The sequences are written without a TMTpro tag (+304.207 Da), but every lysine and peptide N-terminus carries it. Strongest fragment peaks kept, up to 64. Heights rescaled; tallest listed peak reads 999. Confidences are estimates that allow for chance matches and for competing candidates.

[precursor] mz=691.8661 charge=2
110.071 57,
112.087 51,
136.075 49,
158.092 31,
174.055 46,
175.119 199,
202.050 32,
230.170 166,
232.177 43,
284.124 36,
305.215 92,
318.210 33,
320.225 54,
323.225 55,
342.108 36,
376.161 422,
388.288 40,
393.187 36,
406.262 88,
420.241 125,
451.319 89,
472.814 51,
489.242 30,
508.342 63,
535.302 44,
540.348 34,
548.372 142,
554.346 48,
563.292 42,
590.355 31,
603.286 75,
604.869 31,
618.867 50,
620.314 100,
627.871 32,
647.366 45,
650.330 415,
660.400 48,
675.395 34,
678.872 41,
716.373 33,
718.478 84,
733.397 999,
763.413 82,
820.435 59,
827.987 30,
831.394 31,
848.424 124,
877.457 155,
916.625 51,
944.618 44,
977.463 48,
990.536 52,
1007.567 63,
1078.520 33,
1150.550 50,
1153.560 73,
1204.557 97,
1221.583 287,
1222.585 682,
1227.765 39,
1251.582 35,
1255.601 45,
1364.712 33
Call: TEDIGGLW(+31.99)R
Est. probability: 0.90
PTMs: dioxidation on W8
Chemical formula: C54[13C]7H96N14[15N]2O20
Calculated mass: 1381.7162 Da
Intensity explained: 50%
Bonds covered: 8 of 8
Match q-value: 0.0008
Order not shown by the fragments: none
Fragment matches:
| m/z | ion |
|---|---|
| 733.397 | y6 |
| 376.161 | y2-NH3 |
| 650.330 | b3 |
| 175.119 | y1 |
| 877.457 | b6 |
| 848.424 | y7 |
| 620.314 | y5 |
| 305.215 | intact tag |
| 406.262 | b1 |
| 763.413 | b4 |
| 603.286 | y5-NH3 |
| 820.435 | b5 |
| 990.536 | b7 |
| 112.087 | R-NH3 immonium |
| 977.463 | y8 |
| 535.302 | b2 |
| 563.292 | y4 |
| 393.187 | y2 |
| 716.373 | y6-NH3 |
| 831.394 | y7-NH3 |
| 158.092 | y1-NH3 |
| 489.242 | y8++ |

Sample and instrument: This one is from Mus musculus. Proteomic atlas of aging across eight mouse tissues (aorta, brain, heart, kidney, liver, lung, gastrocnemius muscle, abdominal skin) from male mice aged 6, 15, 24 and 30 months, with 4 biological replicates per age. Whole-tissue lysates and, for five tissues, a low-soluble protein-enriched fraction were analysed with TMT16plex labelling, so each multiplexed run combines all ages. Sample conditions: strain: C57BL/6J; genotype: wild type; mixed in run: ages 6, 15, 24 and 30 months. The proteins had been digested by trypsin. The mass spectrometer was Orbitrap Fusion Lumos.